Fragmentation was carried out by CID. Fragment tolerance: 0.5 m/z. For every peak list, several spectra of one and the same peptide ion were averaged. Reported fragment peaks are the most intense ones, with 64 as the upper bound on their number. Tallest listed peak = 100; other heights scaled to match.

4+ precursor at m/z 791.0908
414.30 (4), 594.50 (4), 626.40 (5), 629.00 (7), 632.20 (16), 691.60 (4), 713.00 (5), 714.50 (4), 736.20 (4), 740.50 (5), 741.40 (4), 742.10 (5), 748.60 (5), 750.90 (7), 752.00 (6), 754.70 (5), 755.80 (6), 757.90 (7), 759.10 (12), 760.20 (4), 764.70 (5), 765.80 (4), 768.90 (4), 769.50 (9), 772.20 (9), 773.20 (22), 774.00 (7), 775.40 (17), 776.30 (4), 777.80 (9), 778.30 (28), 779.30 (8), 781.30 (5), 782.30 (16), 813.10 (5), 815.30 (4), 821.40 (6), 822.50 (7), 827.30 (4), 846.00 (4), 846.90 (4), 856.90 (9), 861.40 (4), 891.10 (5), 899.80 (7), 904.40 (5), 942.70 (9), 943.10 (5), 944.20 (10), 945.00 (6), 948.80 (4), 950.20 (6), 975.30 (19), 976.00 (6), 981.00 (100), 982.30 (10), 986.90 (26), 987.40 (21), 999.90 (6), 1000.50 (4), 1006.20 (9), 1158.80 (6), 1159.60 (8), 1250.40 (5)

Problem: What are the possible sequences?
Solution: EGQHEEEGKEDLHEEEGKEDLHEEDGK
Probability correct: 99%

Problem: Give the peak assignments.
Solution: 632.20 y_16(3+) | 714.50 y_6 | 757.90 y_13(2+) | 775.40 y_20(3+) | 821.40 b_7-18 | 827.30 y_7 | 891.10 y_15(2+) | 981.00 b_25-18(3+) | 982.30 b_17(2+)

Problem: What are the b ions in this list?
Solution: b17.